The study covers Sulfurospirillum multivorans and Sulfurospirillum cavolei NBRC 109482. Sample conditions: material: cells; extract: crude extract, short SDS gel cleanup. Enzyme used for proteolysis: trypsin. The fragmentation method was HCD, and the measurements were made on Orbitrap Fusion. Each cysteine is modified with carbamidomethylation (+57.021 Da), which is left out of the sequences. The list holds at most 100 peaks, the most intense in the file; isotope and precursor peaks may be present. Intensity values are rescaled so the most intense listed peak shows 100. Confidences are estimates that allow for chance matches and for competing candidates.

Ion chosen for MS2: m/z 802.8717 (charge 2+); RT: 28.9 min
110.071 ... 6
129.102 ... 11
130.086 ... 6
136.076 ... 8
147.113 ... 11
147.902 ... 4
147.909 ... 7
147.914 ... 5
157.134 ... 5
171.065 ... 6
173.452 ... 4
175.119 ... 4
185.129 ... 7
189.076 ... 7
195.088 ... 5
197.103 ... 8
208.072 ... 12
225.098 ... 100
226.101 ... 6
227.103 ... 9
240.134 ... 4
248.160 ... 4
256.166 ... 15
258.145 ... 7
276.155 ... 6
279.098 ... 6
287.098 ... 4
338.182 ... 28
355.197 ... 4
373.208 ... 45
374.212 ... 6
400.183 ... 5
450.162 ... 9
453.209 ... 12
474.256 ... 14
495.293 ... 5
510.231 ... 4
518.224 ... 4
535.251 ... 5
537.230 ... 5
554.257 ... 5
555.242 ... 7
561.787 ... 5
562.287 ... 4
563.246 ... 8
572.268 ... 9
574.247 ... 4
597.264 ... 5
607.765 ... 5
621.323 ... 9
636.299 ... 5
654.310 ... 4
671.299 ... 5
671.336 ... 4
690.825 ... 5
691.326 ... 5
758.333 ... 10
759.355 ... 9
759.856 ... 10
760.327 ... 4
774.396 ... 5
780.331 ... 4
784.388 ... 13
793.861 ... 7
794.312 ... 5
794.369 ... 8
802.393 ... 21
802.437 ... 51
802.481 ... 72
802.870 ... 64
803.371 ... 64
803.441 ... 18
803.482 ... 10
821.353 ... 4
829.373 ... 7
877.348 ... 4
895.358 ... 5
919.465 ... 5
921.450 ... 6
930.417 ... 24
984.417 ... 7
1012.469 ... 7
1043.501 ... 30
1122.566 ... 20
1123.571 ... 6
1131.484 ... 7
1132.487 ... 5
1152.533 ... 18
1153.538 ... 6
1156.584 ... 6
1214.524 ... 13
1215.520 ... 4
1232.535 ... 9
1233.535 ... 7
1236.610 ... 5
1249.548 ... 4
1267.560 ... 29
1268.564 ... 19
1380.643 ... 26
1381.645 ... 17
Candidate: SHIDGSSHYFTPEK (0.99)
Mods: none | Formula: C71H101N19O24 | Precursor error: +1.3 ppm | Intensity explained: 57% | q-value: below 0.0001 | From protein: Queuine tRNA-ribosyltransferase (tgt, A0AA86DZW0) | Residues: 114-127 | Protein's organism: Sulfurospirillum multivorans | Order not fixed by the main ion series: none
Assignments:
- immonium H, 110.071
- y1-H2O+, 129.102
- y1-NH3+, 130.086
- immonium Y, 136.076
- y1+, 147.113
- a2+, 197.103
- b2+, 225.098
- b2+ isotope, 226.101
- int(PE), 227.103
- y2-H2O+, 258.145
- y2+, 276.155
- b3+, 338.182
- y3-H2O+, 355.197
- y3+, 373.208
- y3+ isotope, 374.212
- b4+, 453.209
- y4+, 474.256
- b5+, 510.231
- b6+, 597.264
- b11-H2O++, 607.765
- y5+, 621.323
- y12++, 690.825
- y12++ isotope, 691.326
- y13++, 759.355
- y13++ isotope, 759.856
- y6+, 784.388
- prec-H2O++, 793.861
- prec-H2O++ isotope, 794.369
- prec++, 802.870
- prec++ isotope, 803.371
- b8+, 821.353
- y7+, 921.450
- b9+, 984.417
- b10+, 1131.484
- b10+ isotope, 1132.487
- y10+, 1152.533
- y10+ isotope, 1153.538
- b11-H2O+, 1214.524
- b11-H2O+ isotope, 1215.520
- b11+, 1232.535
- b11+ isotope, 1233.535
- y11-H2O+, 1249.548
- y11+, 1267.560
- y11+ isotope, 1268.564
- y12+, 1380.643
- y12+ isotope, 1381.645